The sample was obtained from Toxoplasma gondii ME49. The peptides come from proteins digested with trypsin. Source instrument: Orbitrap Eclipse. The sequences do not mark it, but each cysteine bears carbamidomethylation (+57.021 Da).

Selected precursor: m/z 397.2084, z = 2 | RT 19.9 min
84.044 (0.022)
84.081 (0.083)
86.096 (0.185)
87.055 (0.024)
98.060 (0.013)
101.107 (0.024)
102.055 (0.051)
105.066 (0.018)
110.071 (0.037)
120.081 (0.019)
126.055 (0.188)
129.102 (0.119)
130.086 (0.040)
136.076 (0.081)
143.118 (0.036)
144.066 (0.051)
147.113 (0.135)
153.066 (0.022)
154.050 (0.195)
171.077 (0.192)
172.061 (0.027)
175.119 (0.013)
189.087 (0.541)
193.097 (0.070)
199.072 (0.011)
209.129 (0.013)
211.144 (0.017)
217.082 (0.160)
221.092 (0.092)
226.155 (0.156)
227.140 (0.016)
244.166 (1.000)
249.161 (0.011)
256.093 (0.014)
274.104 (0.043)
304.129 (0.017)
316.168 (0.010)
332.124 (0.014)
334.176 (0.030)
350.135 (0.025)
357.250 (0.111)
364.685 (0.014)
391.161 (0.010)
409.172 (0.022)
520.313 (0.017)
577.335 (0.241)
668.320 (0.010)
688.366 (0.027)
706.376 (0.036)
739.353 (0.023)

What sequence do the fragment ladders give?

The precursor m/z of 397.2084 at charge 2+ translates to a neutral mass of 792.402 Da.

y ions: C-terminus first, starting mass water plus a proton (19.018):
y1 147.113: +128.095 = K
y2 244.166: +97.053 = P
y3 357.250: +113.084 = L/I
y4 520.313: +163.063 = Y
y5 577.335: +57.022 = G
y6 706.376: +129.041 = E
The whole peptide (MH+) lies 87.03 above the last y ion, matching S

Series: b; read from: N-terminus; start: a proton (1.007):
b2 217.082: +216.075 = a gap that could be D + T, or E + S
b3 274.104: +57.022 = G

Peptide: SEGYLPK | calculated mass: 792.402 Da. The ladders do not distinguish L from I.

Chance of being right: 0.99
Ions assigned: 244.166 y(2)+, 189.087 a(2)+, 577.335 y(5)+, 86.096 immonium L/I, 217.082 b(2)+, 226.155 y(2)-H2O+, 147.113 y(1)+, 129.102 y(1)-H2O+, 357.250 y(3)+, 221.092 int. GY, 84.081 immonium K-NH3, 136.076 immonium Y, 193.097 int. GY-CO, 102.055 immonium E, 274.104 b(3)+, 130.086 y(1)-NH3+, 706.376 y(6)+, 334.176 int. GYL, 688.366 y(6)-H2O+, 350.135 int. EGY, 101.107 immonium K, 84.044 immonium E-H2O, 520.313 y(4)+, 211.144 int. LP, 227.140 y(2)-NH3+, 256.093 b(3)-H2O+, 332.124 int. EGY-H2O, 199.072 b(2)-H2O+